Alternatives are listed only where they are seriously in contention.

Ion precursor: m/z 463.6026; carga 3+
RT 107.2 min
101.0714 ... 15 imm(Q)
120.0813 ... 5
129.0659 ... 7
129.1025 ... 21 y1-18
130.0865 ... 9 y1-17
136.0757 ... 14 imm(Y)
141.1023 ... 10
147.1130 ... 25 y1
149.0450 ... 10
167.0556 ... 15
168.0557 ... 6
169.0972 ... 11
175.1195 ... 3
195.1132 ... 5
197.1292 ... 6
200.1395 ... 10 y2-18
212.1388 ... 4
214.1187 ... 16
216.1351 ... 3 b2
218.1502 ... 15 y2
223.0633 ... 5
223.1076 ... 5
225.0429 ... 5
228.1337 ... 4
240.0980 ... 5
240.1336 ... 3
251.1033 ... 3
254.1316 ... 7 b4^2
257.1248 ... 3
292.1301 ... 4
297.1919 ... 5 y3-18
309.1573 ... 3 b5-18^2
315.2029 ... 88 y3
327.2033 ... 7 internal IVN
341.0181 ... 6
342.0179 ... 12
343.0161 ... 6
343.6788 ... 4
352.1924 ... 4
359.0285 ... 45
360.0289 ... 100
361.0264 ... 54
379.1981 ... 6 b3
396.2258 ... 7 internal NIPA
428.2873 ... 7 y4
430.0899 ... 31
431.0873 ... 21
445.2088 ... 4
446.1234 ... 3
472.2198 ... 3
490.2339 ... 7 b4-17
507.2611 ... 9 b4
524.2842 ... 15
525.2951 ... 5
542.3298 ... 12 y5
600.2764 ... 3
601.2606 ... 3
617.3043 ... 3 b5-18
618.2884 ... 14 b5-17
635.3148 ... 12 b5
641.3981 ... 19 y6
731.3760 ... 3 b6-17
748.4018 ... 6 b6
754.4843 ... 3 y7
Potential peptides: {"KSYQQIVNIPAK": "99%"}
Modifications: none | Formula: C63H105N17O18 | Backbone bonds with an ion: 10 of 11 | From protein: Complement C3 (C3, A0A8C0NYP3) | Taxon: Canis lupus | Observed mass: 1387.786 Da

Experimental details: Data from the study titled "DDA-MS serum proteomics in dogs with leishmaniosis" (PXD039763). The sample was taken from Canis lupus familiaris. Protein cleavage by trypsin. The instrument in this experiment was Q Exactive.